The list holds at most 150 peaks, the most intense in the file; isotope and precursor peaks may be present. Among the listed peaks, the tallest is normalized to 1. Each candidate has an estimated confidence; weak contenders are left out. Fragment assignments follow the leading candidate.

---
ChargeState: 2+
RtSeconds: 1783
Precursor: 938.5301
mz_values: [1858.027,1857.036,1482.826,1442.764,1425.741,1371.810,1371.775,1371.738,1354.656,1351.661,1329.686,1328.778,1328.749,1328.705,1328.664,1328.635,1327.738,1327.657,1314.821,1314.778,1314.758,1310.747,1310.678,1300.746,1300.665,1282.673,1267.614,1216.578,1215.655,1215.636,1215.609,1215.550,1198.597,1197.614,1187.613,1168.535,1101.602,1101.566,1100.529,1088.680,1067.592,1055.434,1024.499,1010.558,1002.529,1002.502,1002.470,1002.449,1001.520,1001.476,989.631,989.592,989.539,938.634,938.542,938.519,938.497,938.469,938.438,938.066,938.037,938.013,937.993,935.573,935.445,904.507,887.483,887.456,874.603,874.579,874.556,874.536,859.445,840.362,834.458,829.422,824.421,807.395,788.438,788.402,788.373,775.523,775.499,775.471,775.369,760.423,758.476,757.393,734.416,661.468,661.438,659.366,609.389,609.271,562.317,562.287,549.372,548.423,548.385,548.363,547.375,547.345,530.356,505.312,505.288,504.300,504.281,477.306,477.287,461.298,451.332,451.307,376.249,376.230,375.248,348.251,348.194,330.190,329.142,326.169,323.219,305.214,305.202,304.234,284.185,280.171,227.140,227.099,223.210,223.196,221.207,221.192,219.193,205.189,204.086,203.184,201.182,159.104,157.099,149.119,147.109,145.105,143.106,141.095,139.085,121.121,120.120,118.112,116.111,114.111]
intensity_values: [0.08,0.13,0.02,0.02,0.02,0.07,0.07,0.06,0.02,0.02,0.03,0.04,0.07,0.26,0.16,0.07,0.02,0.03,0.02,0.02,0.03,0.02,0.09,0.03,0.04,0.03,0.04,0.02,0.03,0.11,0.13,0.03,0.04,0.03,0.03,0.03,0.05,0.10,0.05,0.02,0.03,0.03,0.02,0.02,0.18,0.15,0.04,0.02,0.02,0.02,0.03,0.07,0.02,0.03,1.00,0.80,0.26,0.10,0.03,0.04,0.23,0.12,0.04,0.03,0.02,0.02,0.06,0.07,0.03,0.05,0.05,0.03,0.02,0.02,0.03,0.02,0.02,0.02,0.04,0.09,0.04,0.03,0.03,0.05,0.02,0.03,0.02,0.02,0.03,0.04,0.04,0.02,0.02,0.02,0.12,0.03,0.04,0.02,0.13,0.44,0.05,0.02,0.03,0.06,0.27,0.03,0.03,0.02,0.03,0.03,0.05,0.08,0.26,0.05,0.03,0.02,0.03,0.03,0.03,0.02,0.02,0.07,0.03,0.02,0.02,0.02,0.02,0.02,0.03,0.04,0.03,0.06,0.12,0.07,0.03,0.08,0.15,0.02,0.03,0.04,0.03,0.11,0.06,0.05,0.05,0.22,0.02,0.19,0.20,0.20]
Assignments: y2 +PK(+304.21) at 548.363 | y3 +L at 661.468 | y4 +N at 775.499 | y5 +V at 874.556 | y6 +D at 989.592 | y7 +V at 1088.680 | y9 +PE at 1314.758 | y10 +G at 1371.775 | b1 +(+304.21)-A at 376.249 | b2 +E at 505.288 | b3 +G at 562.317 | b4 +P at 659.366 | b5 +E at 788.402 | b6 +V at 887.483 | b7 +D at 1002.502 | b8 +V at 1101.566 | b9 +N at 1215.609 | b10 +L at 1328.705 | b11 +P at 1425.741 | y2-H2O at 530.356 | y4-NH3 at 758.476 | y11-H2O at 1482.826 | b9-H2O at 1197.614 | b9-NH3 at 1198.597 | b10-H2O at 1310.678 | a1 at 348.251 | a2 at 477.287 | a9 at 1187.613 | int. PEV at 326.169 | int. DVN at 329.142 | cleaved tag at 305.214 | reporter ion at 114.111 | reporter ion at 116.111 | reporter ion at 118.112 | reporter ion at 120.120 | reporter ion at 121.121 | y2 isotope at 549.372
Leading candidate: (+304.21)-AEGPEVDVNLPK(+304.21), very strong, 99%
Modified residues: an iTRAQ 8-plex tag on the N-terminus and an iTRAQ 8-plex tag on K12
Matched intensity: 34%
Backbone bonds with an ion: 11 of 11
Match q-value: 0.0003
From protein: AHNAK nucleoprotein (AHNAK, A0ABI8ARF9)
Taxon: Felis catus
Observed mass: 1875.046 Da
Order not shown by the fragments: none

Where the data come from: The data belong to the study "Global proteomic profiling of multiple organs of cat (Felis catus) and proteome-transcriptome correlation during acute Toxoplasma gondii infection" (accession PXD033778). Sample from Felis catus. Sample conditions: time: 7 days post-infection. Cleavage enzyme: trypsin. Recorded on TripleTOF 5600.